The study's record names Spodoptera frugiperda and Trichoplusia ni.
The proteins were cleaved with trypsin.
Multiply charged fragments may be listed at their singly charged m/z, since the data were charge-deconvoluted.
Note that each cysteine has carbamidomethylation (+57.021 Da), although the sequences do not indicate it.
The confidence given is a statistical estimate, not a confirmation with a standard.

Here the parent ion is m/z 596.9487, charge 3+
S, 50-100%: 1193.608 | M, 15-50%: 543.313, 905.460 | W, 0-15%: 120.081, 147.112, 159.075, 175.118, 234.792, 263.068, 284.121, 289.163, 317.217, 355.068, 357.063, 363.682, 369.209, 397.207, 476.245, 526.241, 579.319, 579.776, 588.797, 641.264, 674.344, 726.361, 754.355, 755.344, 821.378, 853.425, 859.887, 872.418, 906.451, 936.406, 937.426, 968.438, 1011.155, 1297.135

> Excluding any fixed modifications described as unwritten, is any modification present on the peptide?
Yes. What should be reported: oxidation on M10.

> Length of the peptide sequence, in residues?
Peptide length = 16 residues.

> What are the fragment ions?
543.313  y5
754.355  b7
968.438  b9
641.264  b6
936.406  y8
674.344  y6
317.217  y3
284.121  internal PEG
872.418  y8-CH4SO
821.378  y7
159.075  b2
147.112  y1
397.207  internal PEGI
853.425  b8
526.241  b5

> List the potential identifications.
ASVMHDIVDM(ox)MPEGIK
Confidence: 0.90
Next best: ASVMHDIVDMM(ox)PEGIK, 0.10

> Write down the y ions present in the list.
y1, y3, y5, y6, y7 and y8.

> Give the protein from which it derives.
Pre-mRNA-processing-splicing factor 8 (LOC118269132, A0A9R0F178, Spodoptera frugiperda), residues 714 to 729 (shared; other genes: 2).

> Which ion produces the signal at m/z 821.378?
m/z 821.378 is identified as y7, representing the last 7 residues (MMPEGIK), charge 1+.

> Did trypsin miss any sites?
No, none.